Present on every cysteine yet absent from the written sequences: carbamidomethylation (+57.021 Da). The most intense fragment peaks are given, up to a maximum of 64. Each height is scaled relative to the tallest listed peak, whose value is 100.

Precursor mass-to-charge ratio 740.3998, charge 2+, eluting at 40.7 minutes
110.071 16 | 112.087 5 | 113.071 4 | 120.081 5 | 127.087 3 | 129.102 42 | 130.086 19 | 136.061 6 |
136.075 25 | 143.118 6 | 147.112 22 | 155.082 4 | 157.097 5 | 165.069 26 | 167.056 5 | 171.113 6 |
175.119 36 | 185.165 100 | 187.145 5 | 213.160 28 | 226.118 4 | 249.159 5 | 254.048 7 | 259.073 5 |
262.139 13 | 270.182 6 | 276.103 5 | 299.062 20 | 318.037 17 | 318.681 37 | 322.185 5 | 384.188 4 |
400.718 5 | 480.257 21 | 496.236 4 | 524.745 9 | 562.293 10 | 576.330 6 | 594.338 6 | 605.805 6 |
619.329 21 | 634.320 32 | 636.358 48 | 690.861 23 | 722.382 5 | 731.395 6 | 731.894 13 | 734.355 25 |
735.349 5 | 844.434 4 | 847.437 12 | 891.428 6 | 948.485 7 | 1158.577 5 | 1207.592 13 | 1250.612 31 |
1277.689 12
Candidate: VIGSGTTLDSARFR
Chance of being right: 0.99
PTMs: none
Elemental formula: C63H106N20O21
Monoisotopic mass: 1478.7841 Da
Mass error: +0.6 ppm
Intensity explained: 52%
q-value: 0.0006
Source protein: L-lactate dehydrogenase (ldh, P13714)
Protein positions: 143-156
Neutral mass: 1478.785 Da
Peak labels: 112.087 = imm R-NH3; 120.081 = imm F; 143.118 = internal-IG-CO; 171.113 = internal-IG; 175.119 = y1; 185.165 = a2; 213.160 = b2; 270.182 = b3; 322.185 = y2; 562.293 = y10^2; 605.805 = y11^2; 619.329 = y5-NH3; 634.320 = y12^2; 636.358 = y5; 690.861 = y13^2; 731.395 = precursor-H2O^2; 731.894 = precursor-NH3^2; 734.355 = y6-NH3; 844.434 = b9; 847.437 = y7-NH3; 948.485 = y8-NH3; 1250.612 = y12-NH3

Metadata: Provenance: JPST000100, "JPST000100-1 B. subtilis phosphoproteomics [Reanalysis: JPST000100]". Material from Bacillus subtilis was analysed. Recorded for this sample: extract: phosphopeptide enrichment. The peptides come from proteins digested with trypsin. MS/MS acquired on TripleTOF 5600.